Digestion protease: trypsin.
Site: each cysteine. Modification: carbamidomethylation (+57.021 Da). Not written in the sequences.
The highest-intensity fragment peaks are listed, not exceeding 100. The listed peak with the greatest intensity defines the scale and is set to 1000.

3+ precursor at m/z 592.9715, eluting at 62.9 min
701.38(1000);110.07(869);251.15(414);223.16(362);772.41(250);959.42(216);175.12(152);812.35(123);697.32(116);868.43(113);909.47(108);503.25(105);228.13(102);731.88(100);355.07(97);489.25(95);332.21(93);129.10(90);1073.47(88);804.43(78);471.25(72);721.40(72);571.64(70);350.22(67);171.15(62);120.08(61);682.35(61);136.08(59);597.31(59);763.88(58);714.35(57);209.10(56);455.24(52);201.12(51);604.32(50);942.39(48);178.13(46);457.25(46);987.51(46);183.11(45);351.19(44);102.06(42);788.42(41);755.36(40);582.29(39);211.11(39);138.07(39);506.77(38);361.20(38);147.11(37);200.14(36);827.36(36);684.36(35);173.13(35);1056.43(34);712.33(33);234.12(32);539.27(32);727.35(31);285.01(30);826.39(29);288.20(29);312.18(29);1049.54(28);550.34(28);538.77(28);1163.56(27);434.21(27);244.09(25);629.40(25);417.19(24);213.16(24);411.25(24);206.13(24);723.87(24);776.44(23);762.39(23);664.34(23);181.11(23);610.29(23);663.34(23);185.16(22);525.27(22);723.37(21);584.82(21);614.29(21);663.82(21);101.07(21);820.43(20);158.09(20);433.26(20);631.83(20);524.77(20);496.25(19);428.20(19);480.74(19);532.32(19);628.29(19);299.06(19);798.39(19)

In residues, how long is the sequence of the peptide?
It has 16 residues.

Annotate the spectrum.
175.12 y1 +R; 434.21 y3 +CV; 604.32 y5 +GL; 701.38 y6 +P; 351.19 y6^2; 772.41 y7 +A; 909.47 y8 +H; 455.24 y8^2; 614.29 y11^2 +NGM(ox); 663.82 y12^2 +V; 714.35 y13^2 +T; 763.88 y14^2 +V; 820.43 y15^2 +L; 251.15 b2 +HL; 350.22 b3 +V; 550.34 b5 +TV; 721.40 b7 +NG; 361.20 b7^2; 868.43 b8 +M(ox); 503.25 b9^2 +H; 538.77 b10^2 +A; 158.09 y1-17; 417.19 y3-17; 1049.54 y10-64; 582.29 y11-64^2; 631.83 y12-64^2; 682.35 y13-64^2; 731.88 y14-64^2; 755.36 y14-17^2; 788.42 y15-64^2; 332.21 b3-18; 433.26 b4-18; 532.32 b5-18; 804.43 b8-64; 663.34 b13-18^2; 223.16 a2; 571.64 prec-64^3; 173.13 int(VT-28); 181.11 int(HA-28); 183.11 int(VT-18); 185.16 int(LV-28); 201.12 int(VT); 209.10 int(HA); 213.16 int(LV); 428.20 int(PGLC); 110.07 imm(H)

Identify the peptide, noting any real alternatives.
- HLVTVNGM(ox)HAPGLCVR	secure
Apparently also in the isolation window: INFDSNSAYR, charge 2, m/z 593.78; its peaks: 228.13 b2; 496.25 y4; 610.29 y5; 697.32 y6; 812.35 y7; 959.42 y8; 1073.47 y9